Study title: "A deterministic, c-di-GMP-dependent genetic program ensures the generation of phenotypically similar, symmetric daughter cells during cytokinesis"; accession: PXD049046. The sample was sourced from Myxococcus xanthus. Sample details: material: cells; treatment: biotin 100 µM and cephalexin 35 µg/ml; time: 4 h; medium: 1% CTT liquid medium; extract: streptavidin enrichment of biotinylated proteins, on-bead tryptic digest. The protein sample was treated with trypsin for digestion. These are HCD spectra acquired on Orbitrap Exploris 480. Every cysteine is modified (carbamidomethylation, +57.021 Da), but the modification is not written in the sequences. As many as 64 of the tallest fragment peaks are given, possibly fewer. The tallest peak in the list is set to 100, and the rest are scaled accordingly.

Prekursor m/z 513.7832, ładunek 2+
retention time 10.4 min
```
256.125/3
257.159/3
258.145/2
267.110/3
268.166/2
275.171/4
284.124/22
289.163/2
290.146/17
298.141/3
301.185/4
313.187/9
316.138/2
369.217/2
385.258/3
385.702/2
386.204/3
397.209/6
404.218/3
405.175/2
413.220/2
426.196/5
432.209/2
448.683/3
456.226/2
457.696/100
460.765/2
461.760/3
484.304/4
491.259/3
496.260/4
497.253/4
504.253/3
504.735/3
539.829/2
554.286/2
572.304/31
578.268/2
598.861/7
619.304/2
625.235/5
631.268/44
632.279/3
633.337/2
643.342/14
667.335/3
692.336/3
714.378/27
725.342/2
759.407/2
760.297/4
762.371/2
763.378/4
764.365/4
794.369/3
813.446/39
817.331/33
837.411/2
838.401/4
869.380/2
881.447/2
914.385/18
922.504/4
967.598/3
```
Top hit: NVVAAPAEQK
Assignment confidence: confident
Theoretical neutral mass: 1025.5506 Da | Precursor mass error: +1.3 ppm | Intensity explained: 28% | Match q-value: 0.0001 | Neutral mass: 1025.552 Da | Residues the ladder does not order: N1-V2, P6-A7, Q9-K10
Ions assigned:
813.446	y8+
572.304	y5+
714.378	y7+
643.342	y6+
313.187	b3+
426.196	internal-PAEQ
275.171	y2+
386.204	y3-H2O+
404.218	y3+
257.159	y2-H2O+
298.141	internal-PAE
258.145	y2-NH3+
Likely co-fragmented peptide: IPGEPEDDR, 2+, precursor 514.24. Ions: b3+ 268.166, y2+ 290.146, b4+ 397.209, y3+ 405.175, y5+ 631.268, y7+ 817.331, y8+ 914.385